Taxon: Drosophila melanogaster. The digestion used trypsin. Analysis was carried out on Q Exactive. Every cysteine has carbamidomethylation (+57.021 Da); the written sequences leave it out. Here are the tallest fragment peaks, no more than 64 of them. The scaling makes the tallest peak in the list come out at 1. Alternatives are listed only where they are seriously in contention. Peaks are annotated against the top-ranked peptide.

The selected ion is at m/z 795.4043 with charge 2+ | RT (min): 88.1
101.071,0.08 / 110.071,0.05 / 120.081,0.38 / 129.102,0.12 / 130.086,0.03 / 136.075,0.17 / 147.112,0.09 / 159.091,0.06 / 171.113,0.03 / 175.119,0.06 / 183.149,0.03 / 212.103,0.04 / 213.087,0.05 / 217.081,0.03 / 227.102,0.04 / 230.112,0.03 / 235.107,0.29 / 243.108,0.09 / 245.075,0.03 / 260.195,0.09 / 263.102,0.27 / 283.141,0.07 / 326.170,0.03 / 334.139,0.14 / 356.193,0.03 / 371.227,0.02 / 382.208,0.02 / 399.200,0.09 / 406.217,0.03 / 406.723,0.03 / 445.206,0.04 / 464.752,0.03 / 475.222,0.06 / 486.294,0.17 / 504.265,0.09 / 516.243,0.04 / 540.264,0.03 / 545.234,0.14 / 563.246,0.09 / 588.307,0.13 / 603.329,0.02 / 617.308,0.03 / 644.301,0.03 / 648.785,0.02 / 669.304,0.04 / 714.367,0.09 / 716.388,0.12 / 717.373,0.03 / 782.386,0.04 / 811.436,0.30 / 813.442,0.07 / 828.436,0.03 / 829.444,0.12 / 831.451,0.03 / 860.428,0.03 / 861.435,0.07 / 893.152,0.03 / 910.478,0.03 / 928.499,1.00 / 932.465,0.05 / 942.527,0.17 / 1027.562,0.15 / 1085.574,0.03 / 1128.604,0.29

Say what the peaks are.
y1 +K = 147.112, y2 +L = 260.195, y4 +DE = 504.265, y5 +V = 603.329, y7 +DL = 831.451, y8 +P = 928.499, y8²⁺ = 464.752, y9 +V = 1027.562, y10 +T = 1128.604, b2 +DF = 263.102, b3 +A = 334.139, b5 +QT = 563.246, y1-H2O = 129.102, y1-NH3 = 130.086, y3-H2O = 371.227, y7-H2O = 813.442, y8-H2O = 910.478, b5-H2O = 545.234, b6-H2O = 644.301, a2 = 235.107, int QT-H2O = 212.103, int PD = 213.087, int DE-CO = 217.081, int QT = 230.112, int DE = 245.075, int PDL = 326.170, int PDLVD = 540.264, int PDLVDE = 669.304, immonium Q = 101.071, immonium F = 120.081

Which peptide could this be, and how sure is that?
* DFAQTVPDLVDELK | 0.99

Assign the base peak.
m/z 928.499 is due to y8, that is, the last 8 residues (PDLVDELK), charge 1+.

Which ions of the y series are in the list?
y1, y2, y4, y5, y7, y8, y9 and y10.